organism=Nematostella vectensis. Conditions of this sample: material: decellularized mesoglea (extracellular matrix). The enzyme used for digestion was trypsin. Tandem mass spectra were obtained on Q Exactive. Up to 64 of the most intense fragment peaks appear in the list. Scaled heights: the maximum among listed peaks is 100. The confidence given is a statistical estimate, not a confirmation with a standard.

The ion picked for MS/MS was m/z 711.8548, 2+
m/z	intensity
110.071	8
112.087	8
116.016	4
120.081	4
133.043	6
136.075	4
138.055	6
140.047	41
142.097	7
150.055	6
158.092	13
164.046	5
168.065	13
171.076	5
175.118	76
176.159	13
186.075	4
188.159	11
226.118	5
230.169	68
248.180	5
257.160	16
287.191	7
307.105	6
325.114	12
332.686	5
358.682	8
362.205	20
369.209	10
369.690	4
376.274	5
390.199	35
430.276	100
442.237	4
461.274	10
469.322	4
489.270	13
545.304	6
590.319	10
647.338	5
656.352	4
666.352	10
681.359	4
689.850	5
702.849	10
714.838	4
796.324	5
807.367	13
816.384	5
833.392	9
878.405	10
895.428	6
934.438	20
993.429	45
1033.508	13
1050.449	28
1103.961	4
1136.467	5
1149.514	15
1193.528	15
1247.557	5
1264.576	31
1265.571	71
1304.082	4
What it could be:
1) (tmt)-C(cam)VTGC(cam)ADGVVR [0.99]
Mods: a TMT 6/10/11-plex tag on the N-terminus, carbamidomethylation on C1 and carbamidomethylation on C5 | Elemental formula: C54[13C]4H100N17[15N]O19S2 | Theoretical neutral mass: 1421.6958 Da | Precursor mass error: -0.5 ppm | Share of listed intensity explained: 59% | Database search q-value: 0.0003 | Protein: F-box domain-containing protein (NEMVEDRAFT_v1g217217, A7STE1) | Position in protein: 233-243 | Observed mass: 1421.695 Da | Order taken from the database: none
Assignments:
175.118 y1
430.276 y4
545.304 y5
833.392 y8
934.438 y9
1033.508 y10
390.199 b1
489.270 b2
590.319 b3
647.338 b4
807.367 b5
878.405 b6
993.429 b7
1050.449 b8
1149.514 b9
158.092 y1-17
257.160 y2-17
362.205 a1
461.274 a2
702.849 parent-18^2
112.087 R-17 immonium
133.043 C(cam) immonium
230.169 intact tag